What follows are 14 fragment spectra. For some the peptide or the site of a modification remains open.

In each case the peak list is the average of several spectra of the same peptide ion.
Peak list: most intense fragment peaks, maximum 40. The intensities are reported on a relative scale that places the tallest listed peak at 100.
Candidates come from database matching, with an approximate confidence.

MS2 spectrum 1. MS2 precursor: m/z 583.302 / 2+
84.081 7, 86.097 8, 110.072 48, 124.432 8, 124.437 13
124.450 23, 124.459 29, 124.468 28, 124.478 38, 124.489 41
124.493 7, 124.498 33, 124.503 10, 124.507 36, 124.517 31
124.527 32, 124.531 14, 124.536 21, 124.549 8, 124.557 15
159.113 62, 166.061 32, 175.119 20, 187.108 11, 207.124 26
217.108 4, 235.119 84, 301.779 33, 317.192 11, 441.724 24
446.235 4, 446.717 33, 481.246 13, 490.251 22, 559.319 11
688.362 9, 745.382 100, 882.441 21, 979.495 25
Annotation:
* 745.382 = y7
* 159.113 = a2
* 110.072 = immonium H
* 979.495 = y9
* 441.724 = y8(2+)
* 490.251 = y9(2+)
* 882.441 = y8
* 175.119 = y1
* 481.246 = y9-H2O(2+)
* 187.108 = b2
* 559.319 = y5
* 317.192 = y3
* 688.362 = y6
* 86.097 = immonium L/I
* 446.235 = y4
Peptide: SVPHGEIEAAR
Assignment confidence: very high
Not ruled out: none
Calculated mass: 1164.5887 Da; Matched intensity: 39%; Cleavages seen: 8 of 10

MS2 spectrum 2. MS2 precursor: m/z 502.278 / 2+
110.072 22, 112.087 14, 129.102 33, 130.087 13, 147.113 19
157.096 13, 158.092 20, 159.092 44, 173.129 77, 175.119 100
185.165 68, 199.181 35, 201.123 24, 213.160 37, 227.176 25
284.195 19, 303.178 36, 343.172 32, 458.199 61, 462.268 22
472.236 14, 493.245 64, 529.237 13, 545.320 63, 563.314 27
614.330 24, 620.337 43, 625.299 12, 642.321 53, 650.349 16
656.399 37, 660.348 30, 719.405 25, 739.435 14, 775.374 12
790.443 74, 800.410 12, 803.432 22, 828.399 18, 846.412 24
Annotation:
* 173.129 = a2
* 656.399 = y6
* 129.102 = y1-H2O
* 201.123 = b2
* 803.432 = y7
* 147.113 = y1
* 739.435 = y7-CH4SO
* 130.087 = y1-NH3
Peptide: TVM[Oxidation]PVALEK
Assignment confidence: high
Not ruled out: none
Calculated mass: 1002.5420 Da; Matched intensity: 18%; Cleavages seen: 3 of 8

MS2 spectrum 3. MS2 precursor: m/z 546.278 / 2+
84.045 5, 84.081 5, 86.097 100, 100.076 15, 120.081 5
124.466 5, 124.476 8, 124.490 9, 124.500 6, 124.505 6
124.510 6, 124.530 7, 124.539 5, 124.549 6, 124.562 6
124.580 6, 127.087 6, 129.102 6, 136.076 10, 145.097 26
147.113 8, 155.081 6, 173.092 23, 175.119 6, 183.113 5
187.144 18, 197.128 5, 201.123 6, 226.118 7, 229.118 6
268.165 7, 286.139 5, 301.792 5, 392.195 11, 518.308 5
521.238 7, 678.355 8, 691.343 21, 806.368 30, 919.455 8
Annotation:
* 86.097 = immonium L/I
* 678.355 = y6
* 175.119 = y1
* 120.081 = immonium F
* 286.139 = b3
* 84.045 = immonium Q-NH3
Peptide: TSPQAFDGLR
Assignment confidence: high
Not ruled out: none
Calculated mass: 1090.5407 Da; Matched intensity: 29%; Cleavages seen: 3 of 9

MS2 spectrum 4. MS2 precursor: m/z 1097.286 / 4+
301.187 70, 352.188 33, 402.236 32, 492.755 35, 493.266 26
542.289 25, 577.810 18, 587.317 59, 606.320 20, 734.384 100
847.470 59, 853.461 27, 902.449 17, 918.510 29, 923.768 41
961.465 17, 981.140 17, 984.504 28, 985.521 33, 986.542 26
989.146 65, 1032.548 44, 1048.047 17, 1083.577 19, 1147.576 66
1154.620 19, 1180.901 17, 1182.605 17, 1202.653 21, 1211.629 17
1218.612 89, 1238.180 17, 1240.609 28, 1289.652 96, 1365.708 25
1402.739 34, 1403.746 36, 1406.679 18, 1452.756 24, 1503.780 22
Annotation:
* 734.384 = y7
* 301.187 = y3
* 847.470 = y8
* 587.317 = y6
* 923.768 = b26(3+)
* 492.755 = b9(2+)
* 985.521 = b9 iso1
* 402.236 = y4
* 918.510 = y9
* 984.504 = b9
* 853.461 = b8
* 542.289 = b10(2+)
* 606.320 = b12(2+)
* 1154.620 = b11
* 1083.577 = b10
* 577.810 = b11(2+)
* 1406.679 = y27(2+)
* 1211.629 = b12
* 1048.047 = b21(2+)
* 961.465 = b27(3+)
Peptide: TC[Carbamidomethyl]PKPVVAMVAGYSIGGGHVLHMMC[Carbamidomethyl]DLTIAADN[Deamidated]AIFGQTGPK
Assignment confidence: high
Not ruled out: none
Calculated mass: 4385.1139 Da; Matched intensity: 49%; Cleavages seen: 15 of 41

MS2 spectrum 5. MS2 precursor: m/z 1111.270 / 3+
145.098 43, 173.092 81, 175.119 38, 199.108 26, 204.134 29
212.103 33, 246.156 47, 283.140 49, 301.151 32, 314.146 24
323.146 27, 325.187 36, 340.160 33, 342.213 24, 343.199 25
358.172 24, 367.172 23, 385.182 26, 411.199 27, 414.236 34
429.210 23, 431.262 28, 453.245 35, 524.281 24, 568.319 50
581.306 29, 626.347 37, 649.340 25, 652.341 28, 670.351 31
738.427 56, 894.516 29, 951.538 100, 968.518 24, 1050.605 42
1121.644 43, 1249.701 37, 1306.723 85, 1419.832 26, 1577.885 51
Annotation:
* 951.538 = y10
* 1306.723 = y15
* 173.092 = b2
* 738.427 = y7
* 1577.885 = y18
* 568.319 = y5
* 145.098 = a2
* 1121.644 = y12
* 1050.605 = y11
* 1249.701 = y14
* 325.187 = b4-H2O
* 453.245 = b6-H2O
* 414.236 = b5
* 670.351 = b9
* 581.306 = b8-H2O
* 204.134 = y2
* 894.516 = y9
* 652.341 = b9-H2O
* 431.262 = y4
* 323.146 = internal-GHQ
* 343.199 = b4
* 524.281 = b7-H2O
* 968.518 = b13
Peptide: TAIGAGAGALGGAVLTDGSTLGTLGGAAVGGVIGHQVGK
Assignment confidence: high
Not ruled out: none
Calculated mass: 3330.7896 Da; Matched intensity: 65%; Cleavages seen: 16 of 38

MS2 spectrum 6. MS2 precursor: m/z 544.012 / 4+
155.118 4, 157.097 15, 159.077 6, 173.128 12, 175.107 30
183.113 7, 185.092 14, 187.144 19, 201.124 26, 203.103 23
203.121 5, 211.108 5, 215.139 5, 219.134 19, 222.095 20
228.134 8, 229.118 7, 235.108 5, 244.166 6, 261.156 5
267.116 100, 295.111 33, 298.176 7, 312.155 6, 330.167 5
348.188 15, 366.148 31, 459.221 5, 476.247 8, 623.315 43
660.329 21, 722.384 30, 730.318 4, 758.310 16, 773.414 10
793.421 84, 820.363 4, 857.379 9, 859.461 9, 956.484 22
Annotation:
* 175.107 = a2
* 201.124 = y2-H2O
* 203.103 = b2
* 219.134 = y2
* 185.092 = b2-H2O
* 857.379 = b16(2+)
* 298.176 = b3-H2O
* 330.167 = y3-NH3
Peptide: TTLNGEGLQHEDGHSHIQSL
Assignment confidence: low
Not ruled out: none

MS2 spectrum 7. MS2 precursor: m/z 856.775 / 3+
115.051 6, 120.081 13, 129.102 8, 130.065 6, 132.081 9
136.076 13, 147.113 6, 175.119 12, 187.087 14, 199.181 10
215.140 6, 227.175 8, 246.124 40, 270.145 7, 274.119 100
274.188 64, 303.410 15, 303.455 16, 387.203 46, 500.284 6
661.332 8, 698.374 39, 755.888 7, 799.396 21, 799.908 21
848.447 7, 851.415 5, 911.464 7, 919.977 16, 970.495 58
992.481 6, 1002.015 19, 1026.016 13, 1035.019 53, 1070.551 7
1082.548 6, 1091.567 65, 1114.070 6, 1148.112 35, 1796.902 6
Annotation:
* 274.119 = b2
* 1091.567 = y19(2+)
* 274.188 = y2
* 970.495 = y17(2+)
* 1035.019 = y18(2+)
* 387.203 = b3
* 246.124 = a2
* 698.374 = y12(2+)
* 799.908 = y14(2+) iso1
* 799.396 = y14(2+)
* 919.977 = y16(2+)
* 1026.016 = y18-H2O(2+)
* 120.081 = immonium F
* 136.076 = immonium Y
* 175.119 = y1
* 199.181 = internal-LL-CO
* 227.175 = internal-LL
* 755.888 = y13(2+)
* 911.464 = y16-NH3(2+)
* 1082.548 = y19-H2O(2+)
* 500.284 = b4
Peptide: SWLLETQISDYRLGPTFATDVR
Assignment confidence: high
Not ruled out: none
Calculated mass: 2567.3020 Da; Matched intensity: 76%; Cleavages seen: 10 of 21

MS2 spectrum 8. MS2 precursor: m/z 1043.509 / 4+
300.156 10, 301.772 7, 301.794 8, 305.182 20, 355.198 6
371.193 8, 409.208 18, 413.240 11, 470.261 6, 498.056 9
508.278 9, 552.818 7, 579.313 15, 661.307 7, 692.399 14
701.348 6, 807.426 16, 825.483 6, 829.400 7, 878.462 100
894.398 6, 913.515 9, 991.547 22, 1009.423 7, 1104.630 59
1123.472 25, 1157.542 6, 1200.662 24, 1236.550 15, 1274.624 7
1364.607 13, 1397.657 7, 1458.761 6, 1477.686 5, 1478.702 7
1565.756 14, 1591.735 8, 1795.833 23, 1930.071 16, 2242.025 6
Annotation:
* 878.462 = y9
* 807.426 = y8
* 300.156 = y3-H2O
* 371.193 = y4-H2O
* 829.400 = b9
* 1478.702 = b16
* 1274.624 = b14
* 701.348 = b7
* 1157.542 = b13-H2O
* 355.198 = b4-H2O
Peptide: TASLAQEGATSSAVGFNIQLNDC[Carbamidomethyl]DTN[Deamidated]VASKAAVAFLGTAIDA
Assignment confidence: very low
Not ruled out: TASLAQEGATSSAVGFNIQLN[Deamidated]DC[Carbamidomethyl]DTNVASKAAVAFLGTAIDA (very low); TASLAQEGATSSAVGFN[Deamidated]IQLNDC[Carbamidomethyl]DTNVASKAAVAFLGTAIDA (very low)

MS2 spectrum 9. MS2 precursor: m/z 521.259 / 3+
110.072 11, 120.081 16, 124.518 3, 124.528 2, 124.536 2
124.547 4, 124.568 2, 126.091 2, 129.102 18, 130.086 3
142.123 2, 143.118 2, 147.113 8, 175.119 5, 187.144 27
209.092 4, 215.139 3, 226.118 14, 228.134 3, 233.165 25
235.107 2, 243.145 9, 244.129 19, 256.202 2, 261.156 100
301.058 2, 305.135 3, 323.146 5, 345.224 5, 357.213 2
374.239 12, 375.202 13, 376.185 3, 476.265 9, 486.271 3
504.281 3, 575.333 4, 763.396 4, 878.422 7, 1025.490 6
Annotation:
* 187.144 = a2
* 120.081 = immonium F
* 110.072 = immonium H
* 476.265 = y4
* 878.422 = y8
* 1025.490 = y9
* 175.119 = y1
* 323.146 = internal-NAH
* 345.224 = y3
* 763.396 = y7
* 575.333 = y5
* 215.139 = b2
Peptide: TINAHFN[Deamidated]GMVMAVR
Assignment confidence: very high
Not ruled out: none
Calculated mass: 1560.7541 Da; Matched intensity: 27%; Cleavages seen: 8 of 13

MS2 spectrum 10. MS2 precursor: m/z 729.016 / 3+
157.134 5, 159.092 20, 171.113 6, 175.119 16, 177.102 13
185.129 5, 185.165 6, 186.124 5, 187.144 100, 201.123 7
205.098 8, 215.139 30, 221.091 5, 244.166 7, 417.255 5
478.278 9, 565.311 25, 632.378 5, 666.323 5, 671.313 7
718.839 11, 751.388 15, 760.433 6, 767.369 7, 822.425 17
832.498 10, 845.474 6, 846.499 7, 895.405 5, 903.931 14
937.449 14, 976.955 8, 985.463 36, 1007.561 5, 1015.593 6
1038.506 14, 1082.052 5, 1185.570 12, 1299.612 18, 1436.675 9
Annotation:
* 187.144 = a2
* 215.139 = b2
* 565.311 = y5
* 159.092 = immonium W
* 822.425 = y7
* 175.119 = y1
* 751.388 = y6
* 937.449 = y8
* 1038.506 = y9
* 177.102 = internal-GF-CO
* 1185.570 = y10
* 478.278 = y4
* 205.098 = internal-GF
* 976.955 = y17-H2O(2+)
* 157.134 = internal-AL-CO
* 185.129 = internal-AL
* 221.091 = internal-YG
Peptide: TLYGALEHN[Deamidated]FTDAWSGFVR
Assignment confidence: very high
Not ruled out: none
Calculated mass: 2184.0276 Da; Matched intensity: 62%; Cleavages seen: 9 of 18

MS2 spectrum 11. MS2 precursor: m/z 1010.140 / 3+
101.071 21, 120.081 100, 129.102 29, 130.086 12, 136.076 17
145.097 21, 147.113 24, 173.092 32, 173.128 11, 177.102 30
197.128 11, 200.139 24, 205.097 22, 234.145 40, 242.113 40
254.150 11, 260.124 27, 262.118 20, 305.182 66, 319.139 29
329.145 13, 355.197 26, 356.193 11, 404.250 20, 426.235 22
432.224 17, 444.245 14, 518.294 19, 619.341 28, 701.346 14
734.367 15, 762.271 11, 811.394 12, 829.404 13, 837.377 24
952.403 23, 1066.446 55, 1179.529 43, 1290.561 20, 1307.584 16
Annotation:
* 120.081 = immonium F
* 242.113 = b3-H2O
* 173.092 = b2
* 129.102 = y1-H2O
* 260.124 = b3
* 355.197 = b4-H2O
* 147.113 = y1
* 426.235 = b5-H2O
* 101.071 = immonium Q
* 145.097 = a2
* 701.346 = b7
* 444.245 = b5
* 829.404 = b9
* 329.145 = internal-AQE
* 130.086 = y1-NH3
* 811.394 = b9-H2O
* 356.193 = internal-QLN
Peptide: TASLAQEGATSSAVGFN[Deamidated]IQLNDCDTTVADK
Assignment confidence: very low
Not ruled out: TASLAQEGATSSAVGFNIQLN[Deamidated]DCDTTVADK (very low)

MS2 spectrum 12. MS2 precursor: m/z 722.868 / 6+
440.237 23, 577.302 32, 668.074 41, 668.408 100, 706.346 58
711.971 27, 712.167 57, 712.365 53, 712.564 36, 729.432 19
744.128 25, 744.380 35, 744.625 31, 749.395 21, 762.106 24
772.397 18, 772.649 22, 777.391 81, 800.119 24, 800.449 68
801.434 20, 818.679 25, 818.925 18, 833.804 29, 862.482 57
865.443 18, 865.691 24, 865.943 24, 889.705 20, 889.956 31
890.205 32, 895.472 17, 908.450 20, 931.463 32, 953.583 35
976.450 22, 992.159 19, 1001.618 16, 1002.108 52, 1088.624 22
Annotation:
* 777.391 = b7
* 706.346 = b6
* 931.463 = b9
* 440.237 = y4
* 749.395 = a7
* 908.450 = y23(3+)
Peptide: SRGIYEAPGMALLHIAYERLLTGIHNEDTIEQYHAHGR
Assignment confidence: low
Not ruled out: none

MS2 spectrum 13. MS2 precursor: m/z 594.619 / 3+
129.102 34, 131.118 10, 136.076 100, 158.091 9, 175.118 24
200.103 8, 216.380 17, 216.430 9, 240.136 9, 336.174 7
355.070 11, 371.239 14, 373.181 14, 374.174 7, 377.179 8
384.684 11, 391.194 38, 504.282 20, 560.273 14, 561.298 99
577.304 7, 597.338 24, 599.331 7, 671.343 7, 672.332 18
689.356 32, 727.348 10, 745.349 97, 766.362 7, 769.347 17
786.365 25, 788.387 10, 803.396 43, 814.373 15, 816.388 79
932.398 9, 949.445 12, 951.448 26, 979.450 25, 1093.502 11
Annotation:
* 136.076 = immonium Y
* 561.298 = y5
* 745.349 = b7
* 816.388 = b8
* 803.396 = y7
* 391.194 = y3
* 689.356 = y6
* 951.448 = a9
* 786.365 = y7-NH3
* 979.450 = b9
* 175.118 = y1
* 504.282 = y4
* 672.332 = y6-NH3
* 373.181 = b3
* 949.445 = y8-NH3
* 1093.502 = b10
* 788.387 = a8
* 727.348 = b7-H2O
* 158.091 = y1-NH3
* 374.174 = y3-NH3
* 336.174 = y6-H2O(2+)
* 671.343 = y6-H2O
Peptide: TDRIGSDAYNQGLSER
Assignment confidence: very high
Not ruled out: none
Calculated mass: 1780.8340 Da; Matched intensity: 76%; Cleavages seen: 9 of 15

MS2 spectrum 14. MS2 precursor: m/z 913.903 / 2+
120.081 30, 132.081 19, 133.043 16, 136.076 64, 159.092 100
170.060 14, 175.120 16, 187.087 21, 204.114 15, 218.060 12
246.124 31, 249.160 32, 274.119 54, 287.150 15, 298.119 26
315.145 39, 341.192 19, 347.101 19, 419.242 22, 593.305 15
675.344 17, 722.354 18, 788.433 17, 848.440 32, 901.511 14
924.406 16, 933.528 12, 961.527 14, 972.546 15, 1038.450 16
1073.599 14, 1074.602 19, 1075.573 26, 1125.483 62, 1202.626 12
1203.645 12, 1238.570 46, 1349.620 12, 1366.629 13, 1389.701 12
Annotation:
* 159.092 = immonium W
* 1125.483 = y10
* 274.119 = b2
* 1238.570 = y11
* 246.124 = a2
* 120.081 = immonium F
* 419.242 = y3
* 722.354 = y6
* 924.406 = y8
* 175.120 = y1
* 1038.450 = y9
* 593.305 = y5
Peptide: SWWQ[Deamidated]LSNSDESSPFR
Assignment confidence: very high
Not ruled out: none
Calculated mass: 1825.7907 Da; Matched intensity: 44%; Cleavages seen: 9 of 14

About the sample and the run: Species sampled: Escherichia coli. Peptide fragmentation: HCD.